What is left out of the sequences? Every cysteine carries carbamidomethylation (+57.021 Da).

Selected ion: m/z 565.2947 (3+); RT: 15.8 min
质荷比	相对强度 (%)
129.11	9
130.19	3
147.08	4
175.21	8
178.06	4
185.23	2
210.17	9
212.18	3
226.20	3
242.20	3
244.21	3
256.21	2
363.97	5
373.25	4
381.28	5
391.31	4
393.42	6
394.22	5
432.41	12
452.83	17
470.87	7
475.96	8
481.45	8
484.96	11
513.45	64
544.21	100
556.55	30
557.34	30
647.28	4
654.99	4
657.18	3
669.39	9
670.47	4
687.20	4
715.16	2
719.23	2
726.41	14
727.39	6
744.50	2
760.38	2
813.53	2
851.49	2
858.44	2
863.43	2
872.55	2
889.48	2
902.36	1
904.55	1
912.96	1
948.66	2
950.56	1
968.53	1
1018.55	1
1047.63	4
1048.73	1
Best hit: RM[+15.9949]NTKPSHGPIHFR
Conf.: near certain
Chemical formula: C73H116N26O19S
Precursor mass error: -0.5 ppm
Precursor neutral mass: 1692.862 Da
Assignments: 513.45: b9^2+ or y13^3+, 726.41: y6, 432.41: y7^2+, 484.96: b8^2+, 669.39: y5, 129.11: a1, 475.96: y8^2+ or b8-H2O^2+, 175.21: y1, 647.28: b5, 670.47: y5 M+1, 1047.63: y9, 863.43: y7, 744.50: b6, 968.53: b8, 1048.73: y9 M+1

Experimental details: Sample source (organism): Arabidopsis thaliana. Experimental condition: material: seedlings; time: 10 days old. The protease used was trypsin. The measurements were made on Orbitrap Fusion. Fragment m/z values are accurate only to about 0.5.